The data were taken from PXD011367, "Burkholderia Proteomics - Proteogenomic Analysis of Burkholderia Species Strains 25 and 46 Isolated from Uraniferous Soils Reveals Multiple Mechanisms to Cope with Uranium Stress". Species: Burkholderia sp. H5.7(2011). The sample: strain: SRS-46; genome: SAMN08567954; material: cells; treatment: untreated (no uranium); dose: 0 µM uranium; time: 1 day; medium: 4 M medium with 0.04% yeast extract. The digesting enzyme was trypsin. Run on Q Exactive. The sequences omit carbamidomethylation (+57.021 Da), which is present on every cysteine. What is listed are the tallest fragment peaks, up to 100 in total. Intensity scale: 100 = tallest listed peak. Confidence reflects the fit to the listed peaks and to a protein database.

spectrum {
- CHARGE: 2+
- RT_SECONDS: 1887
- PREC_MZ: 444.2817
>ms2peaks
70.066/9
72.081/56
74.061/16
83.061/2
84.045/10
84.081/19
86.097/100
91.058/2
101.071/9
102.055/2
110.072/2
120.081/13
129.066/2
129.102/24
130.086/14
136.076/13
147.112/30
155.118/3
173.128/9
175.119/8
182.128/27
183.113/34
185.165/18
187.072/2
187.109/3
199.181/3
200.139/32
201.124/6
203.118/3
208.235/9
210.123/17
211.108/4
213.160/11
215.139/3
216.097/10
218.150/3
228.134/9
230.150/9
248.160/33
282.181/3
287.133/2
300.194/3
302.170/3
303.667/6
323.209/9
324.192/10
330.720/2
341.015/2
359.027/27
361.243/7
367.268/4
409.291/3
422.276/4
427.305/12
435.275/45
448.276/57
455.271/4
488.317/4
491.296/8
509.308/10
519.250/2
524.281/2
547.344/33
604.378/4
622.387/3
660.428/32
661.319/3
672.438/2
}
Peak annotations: 147.112 -> y(1) +K; 248.160 -> y(2) +T; 361.243 -> y(3) +L; 448.276 -> y(4) +S; 547.344 -> y(5) +V; 660.428 -> y(6) +L; 330.720 -> y(6)++; 228.134 -> b(2) +QV; 129.102 -> y(1)-H2O; 130.086 -> y(1)-NH3; 230.150 -> y(2)-H2O; 210.123 -> b(2)-H2O; 211.108 -> b(2)-NH3; 323.209 -> b(3)-H2O; 324.192 -> b(3)-NH3; 422.276 -> b(4)-H2O; 509.308 -> b(5)-H2O; 622.387 -> b(6)-H2O; 101.071 -> a(1); 200.139 -> a(2); 435.275 -> precursor-H2O++; 173.128 -> internal-SL-CO; 183.113 -> internal-SL-H2O; 185.165 -> internal-VL-CO; 187.109 -> internal-VS; 201.124 -> internal-SL; 213.160 -> internal-VL; 215.139 -> internal-LT; 282.181 -> internal-LVS-H2O; 300.194 -> internal-LVS; 302.170 -> internal-SLT; 72.081 -> imm. V; 74.061 -> imm. T; 84.045 -> imm. Q-NH3; 84.081 -> imm. K-NH3; 86.097 -> imm. L/I
Interpretation: QVLVSLTK 0.99
Calculated mass: 886.5488 Da
Precursor mass error: +0.1 ppm
Cleavages seen: 6 of 7
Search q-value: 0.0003
Order not shown by the fragments: Q1-V2